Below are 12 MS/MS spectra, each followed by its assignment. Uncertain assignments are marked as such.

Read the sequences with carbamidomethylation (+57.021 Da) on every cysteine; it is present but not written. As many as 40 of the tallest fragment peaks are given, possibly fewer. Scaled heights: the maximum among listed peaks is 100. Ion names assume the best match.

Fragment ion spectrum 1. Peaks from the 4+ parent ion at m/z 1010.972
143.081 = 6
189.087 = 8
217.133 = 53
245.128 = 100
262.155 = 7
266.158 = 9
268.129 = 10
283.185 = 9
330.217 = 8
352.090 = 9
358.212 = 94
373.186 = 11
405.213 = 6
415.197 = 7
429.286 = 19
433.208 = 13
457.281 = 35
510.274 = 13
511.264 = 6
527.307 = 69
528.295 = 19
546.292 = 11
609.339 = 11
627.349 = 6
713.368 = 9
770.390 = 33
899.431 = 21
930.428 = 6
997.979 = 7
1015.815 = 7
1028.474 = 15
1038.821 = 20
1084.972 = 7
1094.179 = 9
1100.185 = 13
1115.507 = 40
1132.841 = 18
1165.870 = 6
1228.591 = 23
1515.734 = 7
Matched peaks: none
ID: unidentified
Precursor neutral mass: 4039.859 Da

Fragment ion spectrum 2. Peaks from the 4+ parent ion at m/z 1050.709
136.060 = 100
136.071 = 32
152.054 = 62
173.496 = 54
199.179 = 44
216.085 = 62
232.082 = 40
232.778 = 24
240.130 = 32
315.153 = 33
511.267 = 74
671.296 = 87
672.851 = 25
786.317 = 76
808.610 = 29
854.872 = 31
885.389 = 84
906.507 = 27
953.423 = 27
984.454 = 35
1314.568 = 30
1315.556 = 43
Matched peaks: none
ID: no reliable match
Precursor neutral mass: 4198.807 Da

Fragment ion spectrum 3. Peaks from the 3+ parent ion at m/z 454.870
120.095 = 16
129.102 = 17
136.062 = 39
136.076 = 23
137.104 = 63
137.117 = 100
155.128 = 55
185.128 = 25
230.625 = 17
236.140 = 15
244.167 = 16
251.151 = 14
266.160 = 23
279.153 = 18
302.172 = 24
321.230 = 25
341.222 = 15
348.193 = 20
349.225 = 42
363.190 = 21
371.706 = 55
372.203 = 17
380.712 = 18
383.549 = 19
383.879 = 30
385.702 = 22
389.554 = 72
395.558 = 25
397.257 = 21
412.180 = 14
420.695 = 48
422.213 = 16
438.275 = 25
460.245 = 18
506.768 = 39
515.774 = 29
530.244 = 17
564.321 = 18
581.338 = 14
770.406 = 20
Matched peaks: {"y1 +K(+8)": 155.128, "y3 +LE": 397.257, "y1-H2O": 137.117, "y2-H2O": 266.160, "y5-H3PO4(2+)": 302.172, "b2-H3PO4": 236.140, "b3-H3PO4": 349.225, "b4-H2O": 530.244, "b5-H3PO4": 564.321, "parent-H3PO4(3+)": 422.213}
ID: R(+10)S(ph)LTNS(ph)HLEK(+8), 0.95
Share of listed intensity explained: 29%
Bonds covered: 2 of 9
Protein match: Sodium-coupled neutral amino acid symporter 1 (SLC38A1, Q9H2H9)
Location: 51-60
Species: Homo sapiens
Precursor neutral mass: 1361.588 Da

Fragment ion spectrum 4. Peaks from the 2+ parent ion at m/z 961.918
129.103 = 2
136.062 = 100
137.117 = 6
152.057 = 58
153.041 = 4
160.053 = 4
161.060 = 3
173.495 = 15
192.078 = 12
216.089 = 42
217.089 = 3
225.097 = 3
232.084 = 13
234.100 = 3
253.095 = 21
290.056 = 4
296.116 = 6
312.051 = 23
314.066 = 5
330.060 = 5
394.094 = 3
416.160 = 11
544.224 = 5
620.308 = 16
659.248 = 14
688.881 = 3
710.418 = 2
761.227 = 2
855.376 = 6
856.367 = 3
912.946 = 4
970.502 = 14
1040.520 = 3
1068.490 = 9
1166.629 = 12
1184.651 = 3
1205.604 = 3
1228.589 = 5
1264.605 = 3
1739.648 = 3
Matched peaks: none
ID: no confident match
Precursor neutral mass: 1921.821 Da

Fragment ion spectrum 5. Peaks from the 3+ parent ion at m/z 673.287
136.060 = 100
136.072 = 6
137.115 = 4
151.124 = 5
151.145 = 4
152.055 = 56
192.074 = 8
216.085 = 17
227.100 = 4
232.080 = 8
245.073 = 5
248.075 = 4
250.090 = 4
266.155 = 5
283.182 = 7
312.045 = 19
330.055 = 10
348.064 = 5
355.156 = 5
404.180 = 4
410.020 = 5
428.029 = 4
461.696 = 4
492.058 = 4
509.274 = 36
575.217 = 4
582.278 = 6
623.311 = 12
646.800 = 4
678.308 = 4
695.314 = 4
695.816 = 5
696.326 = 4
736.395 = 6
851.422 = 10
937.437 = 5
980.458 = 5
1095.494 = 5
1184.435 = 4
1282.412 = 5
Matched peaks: {"y2 +QK(+8)": 283.182, "y4 +PE": 509.274, "y5 +N": 623.311, "y6 +L": 736.395, "y7 +D": 851.422, "y8 +E": 980.458, "y9 +D": 1095.494, "b11": 1282.412, "y1-H2O": 137.115, "y2-NH3": 266.155, "b6-H3PO4": 582.278, "b7-H3PO4": 696.326, "b11-H3PO4": 1184.435, "int PEQ": 355.156}
ID: GR(+10)TSS(ph)TNEDEDLNPEQK(+8), 0.35; GR(+10)TS(ph)STNEDEDLNPEQK(+8), 0.35; GR(+10)TSST(ph)NEDEDLNPEQK(+8), 0.15; GR(+10)T(ph)SSTNEDEDLNPEQK(+8), 0.10
Same sequence; the site is what is uncertain.
Protein match: Transcription factor 12 (TCF12, Q99081)
Location: 555-571
Species: Homo sapiens
Precursor neutral mass: 2016.839 Da

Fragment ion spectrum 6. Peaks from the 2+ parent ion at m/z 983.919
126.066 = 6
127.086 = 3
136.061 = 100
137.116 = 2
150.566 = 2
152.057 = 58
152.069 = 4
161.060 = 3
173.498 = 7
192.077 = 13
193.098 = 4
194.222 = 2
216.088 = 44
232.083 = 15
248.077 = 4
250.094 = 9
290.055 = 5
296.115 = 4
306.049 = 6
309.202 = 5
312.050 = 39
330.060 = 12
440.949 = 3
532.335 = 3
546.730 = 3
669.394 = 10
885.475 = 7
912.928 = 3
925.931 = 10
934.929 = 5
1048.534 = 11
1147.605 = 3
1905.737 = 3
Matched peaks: none
ID: unidentified
Precursor neutral mass: 1965.823 Da

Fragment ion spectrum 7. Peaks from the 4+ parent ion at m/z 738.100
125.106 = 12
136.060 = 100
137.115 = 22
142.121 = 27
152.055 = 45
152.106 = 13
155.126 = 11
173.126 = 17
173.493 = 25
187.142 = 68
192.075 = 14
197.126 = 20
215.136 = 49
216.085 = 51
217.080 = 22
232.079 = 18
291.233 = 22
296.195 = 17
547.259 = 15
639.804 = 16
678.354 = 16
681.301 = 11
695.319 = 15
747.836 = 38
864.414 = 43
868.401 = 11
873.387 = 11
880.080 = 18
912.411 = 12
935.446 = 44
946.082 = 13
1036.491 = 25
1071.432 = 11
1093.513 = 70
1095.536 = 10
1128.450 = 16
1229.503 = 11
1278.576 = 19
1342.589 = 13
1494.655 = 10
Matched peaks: {"y1 +K(+8)": 155.126, "y2 +K(+8)": 291.233, "y5 +EEE": 678.354, "y7 +GE": 864.414, "y8 +A": 935.446, "y9 +T": 1036.491, "y10 +G": 1093.513, "y10(2+)": 547.259, "y12 +GQ": 1278.576, "y12(2+)": 639.804, "y14 +SE": 1494.655, "y14(2+)": 747.836, "y17(2+) +AGI": 868.401, "y25(3+)": 912.411, "y26(3+) +T": 946.082, "b2 +LT": 215.136, "b12": 1342.589, "y1-H2O": 137.115, "y13-H2O(2+)": 695.319, "b2-H2O": 197.126, "b3-H2O": 296.195, "a2": 187.142, "int SE": 217.080}
ID: LTVENS(ph)PK(+8)QEAGISEGQGTAGEEEEK(+8)K(+8), 0.98
Share of listed intensity explained: 59%
Bonds covered: 13 of 26
Protein match: Density-regulated protein (DENR, O43583)
Location: 68-94
Species: Homo sapiens
Precursor neutral mass: 2948.371 Da

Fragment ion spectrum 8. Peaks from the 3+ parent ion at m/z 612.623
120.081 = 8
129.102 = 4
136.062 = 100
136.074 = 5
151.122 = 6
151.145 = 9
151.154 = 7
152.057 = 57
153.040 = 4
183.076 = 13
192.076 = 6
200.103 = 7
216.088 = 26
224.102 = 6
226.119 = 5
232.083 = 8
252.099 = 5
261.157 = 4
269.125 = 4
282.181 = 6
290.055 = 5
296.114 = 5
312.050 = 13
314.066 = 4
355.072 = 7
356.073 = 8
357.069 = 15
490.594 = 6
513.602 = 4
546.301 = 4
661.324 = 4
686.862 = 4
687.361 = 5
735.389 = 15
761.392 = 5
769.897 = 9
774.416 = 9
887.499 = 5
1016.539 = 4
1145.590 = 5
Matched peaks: {"y2 +NK": 261.157, "y4 +RE": 546.301, "y5 +D": 661.324, "y6 +L": 774.416, "y7 +I": 887.499, "y8 +E": 1016.539, "y9 +E": 1145.590, "y12(2+) +GAV": 686.862, "y13(2+) +P": 735.389, "y13(3+)": 490.594, "b2 +AQ": 200.103, "y1-H2O": 129.102, "y14-H3PO4(2+)": 769.897, "b2-NH3": 183.076, "b3-H3PO4": 269.125, "int PGA": 226.119, "y12(2+) M+1": 687.361}
ID: AQS(ph)PGAVEEILDRENK, 0.99
Share of listed intensity explained: 25%
Bonds covered: 10 of 15
Protein match: BET1-like protein (BET1L, Q9NYM9)
Location: 7-22
Species: Homo sapiens
Precursor neutral mass: 1834.847 Da

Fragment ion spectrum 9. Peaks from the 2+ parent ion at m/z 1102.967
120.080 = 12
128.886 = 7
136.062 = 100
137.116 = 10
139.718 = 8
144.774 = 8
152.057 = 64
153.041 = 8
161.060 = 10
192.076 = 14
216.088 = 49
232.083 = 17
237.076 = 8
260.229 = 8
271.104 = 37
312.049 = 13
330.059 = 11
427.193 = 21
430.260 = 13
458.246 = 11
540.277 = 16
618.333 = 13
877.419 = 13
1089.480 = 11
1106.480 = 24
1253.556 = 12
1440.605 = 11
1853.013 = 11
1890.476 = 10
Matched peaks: none
ID: no confident match
Precursor neutral mass: 2203.919 Da

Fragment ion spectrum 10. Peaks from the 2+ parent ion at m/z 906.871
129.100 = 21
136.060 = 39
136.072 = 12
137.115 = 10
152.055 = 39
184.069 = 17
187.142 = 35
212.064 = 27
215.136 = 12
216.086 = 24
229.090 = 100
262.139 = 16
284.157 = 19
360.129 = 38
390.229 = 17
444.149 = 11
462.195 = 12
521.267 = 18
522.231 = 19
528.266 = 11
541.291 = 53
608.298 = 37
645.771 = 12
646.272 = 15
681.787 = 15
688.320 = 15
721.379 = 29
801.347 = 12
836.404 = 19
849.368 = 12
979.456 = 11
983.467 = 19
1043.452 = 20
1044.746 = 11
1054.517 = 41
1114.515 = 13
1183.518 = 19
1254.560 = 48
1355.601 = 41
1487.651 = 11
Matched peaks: {"y2 +DK": 262.139, "y3 +K": 390.229, "y4 +M": 521.267, "y5 +S": 608.298, "y6 +L": 721.379, "y7 +D": 836.404, "y8 +F": 983.467, "y9 +M": 1114.515, "b2 +NN": 229.090, "b3 +M": 360.129, "y1-H2O": 129.100, "y11-H3PO4": 1254.560, "y12-H3PO4": 1355.601, "b2-NH3": 212.064, "b4-NH3": 444.149, "int SMKD": 462.195}
ID: NNMTAS(ph)MFDLSMKDK, 0.99
Share of listed intensity explained: 49%
Bonds covered: 10 of 14
Precursor neutral mass: 1811.727 Da

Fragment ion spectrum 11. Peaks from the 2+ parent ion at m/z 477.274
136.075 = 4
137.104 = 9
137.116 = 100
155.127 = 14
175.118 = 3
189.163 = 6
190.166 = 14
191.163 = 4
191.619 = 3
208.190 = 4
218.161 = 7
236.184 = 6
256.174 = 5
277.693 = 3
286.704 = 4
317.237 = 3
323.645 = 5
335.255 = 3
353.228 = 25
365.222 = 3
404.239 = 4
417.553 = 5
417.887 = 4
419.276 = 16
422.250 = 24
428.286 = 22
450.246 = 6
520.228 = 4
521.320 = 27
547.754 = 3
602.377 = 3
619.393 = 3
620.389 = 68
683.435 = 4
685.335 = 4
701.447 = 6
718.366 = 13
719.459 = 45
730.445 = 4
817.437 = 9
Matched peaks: {"y1 +K(+8)": 155.127, "y2 +T": 256.174, "y3 +P": 353.228, "y4 +S(ph)": 520.228, "y6 +VV": 718.366, "y7 +V": 817.437, "b2 +K(+8)V": 236.184, "b3 +V": 335.255, "y1-H2O": 137.116, "y4-H3PO4": 422.250, "y5-H3PO4": 521.320, "y6-H3PO4": 620.389, "y7-H3PO4": 719.459, "b3-H2O": 317.237, "b7-H3PO4": 701.447, "a2": 208.190, "parent-H3PO4(2+)": 428.286}
ID: K(+8)VVVS(ph)PTK(+8), 0.99
Share of listed intensity explained: 76%
Bonds covered: 7 of 7
Protein match: Nucleolin (NCL, P19338)
Location: 63-70
Species: Homo sapiens
Precursor neutral mass: 952.533 Da

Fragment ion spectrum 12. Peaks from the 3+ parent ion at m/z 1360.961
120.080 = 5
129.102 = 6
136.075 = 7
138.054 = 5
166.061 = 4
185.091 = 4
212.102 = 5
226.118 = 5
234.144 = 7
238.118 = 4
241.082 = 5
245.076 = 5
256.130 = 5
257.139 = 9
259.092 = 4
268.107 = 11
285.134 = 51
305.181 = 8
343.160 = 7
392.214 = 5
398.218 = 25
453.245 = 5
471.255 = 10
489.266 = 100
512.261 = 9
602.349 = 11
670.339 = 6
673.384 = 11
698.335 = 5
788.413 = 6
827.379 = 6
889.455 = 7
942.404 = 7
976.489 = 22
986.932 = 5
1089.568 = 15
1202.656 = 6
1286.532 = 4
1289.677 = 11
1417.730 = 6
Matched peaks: {"y2 +SK": 234.144, "y3 +A": 305.181, "y4 +S": 392.214, "y5 +P": 489.266, "y6 +L": 602.349, "y7 +A": 673.384, "y8 +D": 788.413, "y9 +T": 889.455, "y10 +S": 976.489, "y11 +L": 1089.568, "y12 +L": 1202.656, "y13 +S": 1289.677, "y14 +Q": 1417.730, "b2 +FH": 285.134, "b3 +I": 398.218, "b4 +N": 512.261, "b5 +W": 698.335, "b6 +E": 827.379, "b7 +D": 942.404, "b10 +NTE": 1286.532, "y1-H2O": 129.102, "y5-H2O": 471.255, "a2": 257.139, "a5": 670.339, "int PS": 185.091, "int NP": 212.102, "int PSA-H2O": 238.118, "int ED": 245.076, "int PSA": 256.130, "int PSAS": 343.160, "int PNLQ": 453.245, "imm. F": 120.080}
ID: FHINWEDNTEKLEDAESS(ph)NPNLQSLLSTDALPSASK, 0.50; FHINWEDNTEKLEDAES(ph)SNPNLQSLLSTDALPSASK, 0.40
Same sequence; the site is what is uncertain.
Protein match: Histone chaperone ASF1A (ASF1A, Q9Y294)
Location: 149-184
Species: Homo sapiens
Precursor neutral mass: 4079.861 Da

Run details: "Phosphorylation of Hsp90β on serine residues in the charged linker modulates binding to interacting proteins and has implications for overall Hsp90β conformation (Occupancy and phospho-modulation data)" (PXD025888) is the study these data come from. Species: Homo sapiens. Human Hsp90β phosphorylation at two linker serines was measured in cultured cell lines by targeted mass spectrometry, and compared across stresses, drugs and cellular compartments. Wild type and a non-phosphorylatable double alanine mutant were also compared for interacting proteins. Tandem mass spectra were obtained on Orbitrap Fusion.